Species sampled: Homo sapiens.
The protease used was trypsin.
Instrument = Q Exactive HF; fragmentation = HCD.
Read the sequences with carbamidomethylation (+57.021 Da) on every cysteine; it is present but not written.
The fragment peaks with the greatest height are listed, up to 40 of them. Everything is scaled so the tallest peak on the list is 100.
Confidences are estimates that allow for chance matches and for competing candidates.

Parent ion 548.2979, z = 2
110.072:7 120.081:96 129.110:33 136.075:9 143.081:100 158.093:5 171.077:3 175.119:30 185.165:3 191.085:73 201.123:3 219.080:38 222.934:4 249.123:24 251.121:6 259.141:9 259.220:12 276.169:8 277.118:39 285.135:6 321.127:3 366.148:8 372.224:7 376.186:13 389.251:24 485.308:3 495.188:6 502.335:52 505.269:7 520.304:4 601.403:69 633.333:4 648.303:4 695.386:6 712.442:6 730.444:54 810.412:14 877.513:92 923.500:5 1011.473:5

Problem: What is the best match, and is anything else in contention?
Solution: SMFEVILTR - 99%

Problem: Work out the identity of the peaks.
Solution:
| m/z | ion |
|---|---|
| 175.119 | y1 |
| 276.169 | y2 |
| 389.251 | y3 |
| 502.335 | y4 |
| 601.403 | y5 |
| 730.444 | y6 |
| 877.513 | y7 |
| 219.080 | b2 |
| 366.148 | b3 |
| 495.188 | b4 |
| 158.093 | y1-NH3 |
| 259.141 | y2-NH3 |
| 372.224 | y3-NH3 |
| 485.308 | y4-NH3 |
| 712.442 | y6-H2O |
| 191.085 | a2 |
| 249.123 | int. FE-CO |
| 277.118 | int. FE |
| 376.186 | int. FEV |
| 120.081 | immonium F |

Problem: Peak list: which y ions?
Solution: y1, y2, y3, y4, y5, y6 and y7.

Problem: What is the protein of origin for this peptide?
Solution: Cytoplasmic FMR1-interacting protein 1 (CYFIP1, Q7L576), residues 1091 to 1099; it is shared, with other genes numbering 1.

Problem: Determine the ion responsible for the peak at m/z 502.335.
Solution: The ion observed at m/z 502.335 is y4. It represents the last 4 residues (ILTR), charge 1+.